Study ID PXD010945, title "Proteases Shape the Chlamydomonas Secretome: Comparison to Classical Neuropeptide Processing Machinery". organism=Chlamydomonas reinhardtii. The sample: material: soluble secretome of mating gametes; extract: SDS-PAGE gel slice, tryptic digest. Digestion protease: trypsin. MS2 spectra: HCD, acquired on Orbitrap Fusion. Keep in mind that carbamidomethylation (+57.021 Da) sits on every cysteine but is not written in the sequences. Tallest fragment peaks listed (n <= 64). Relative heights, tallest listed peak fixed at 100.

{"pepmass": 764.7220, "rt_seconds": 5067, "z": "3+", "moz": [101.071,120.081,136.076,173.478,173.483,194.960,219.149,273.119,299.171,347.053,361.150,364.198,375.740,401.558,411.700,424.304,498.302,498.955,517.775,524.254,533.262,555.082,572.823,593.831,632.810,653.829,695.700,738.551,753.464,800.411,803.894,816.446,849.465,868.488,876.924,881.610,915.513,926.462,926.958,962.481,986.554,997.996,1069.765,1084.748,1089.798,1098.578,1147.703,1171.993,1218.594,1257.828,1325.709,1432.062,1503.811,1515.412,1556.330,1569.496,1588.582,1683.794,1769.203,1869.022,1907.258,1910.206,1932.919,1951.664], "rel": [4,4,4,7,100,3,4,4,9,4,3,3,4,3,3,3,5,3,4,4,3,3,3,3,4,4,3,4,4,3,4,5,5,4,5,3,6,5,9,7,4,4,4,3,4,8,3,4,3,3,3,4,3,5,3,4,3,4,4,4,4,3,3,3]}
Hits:
1) IGQAAVFSQYETEDGVVHTIK (fairly confident, 90%)
Formula: C102H158N26O34
Mass error: +0.3 ppm
Bonds covered: 7 of 20
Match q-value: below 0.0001
Protein match: MEKHLA domain-containing protein (CHLRE_03g186000v5, A0A2K3DY23)
Location: 225-245
Taxon: Chlamydomonas reinhardtii
Residues the ladder does not order: I1-Q3, F7-E11, T12-E13, G15-V17, H18-K21
Peak assignments: 101.071 imm. Q; 120.081 imm. F; 136.076 imm. Y; 299.171 b3; 498.302 y4; 753.464 y7; 868.488 y8; 876.924 y15²⁺; 926.462 y16²⁺; 926.958 y16²⁺ 13C; 1098.578 y10
Likely co-fragmented peptide: IM(+15.99)IHQPLGGASGQAVDIEIQAK, 3+, precursor 764.74. Ions: 816.446 y7; 849.465 b7; 915.513 y8; 986.554 y9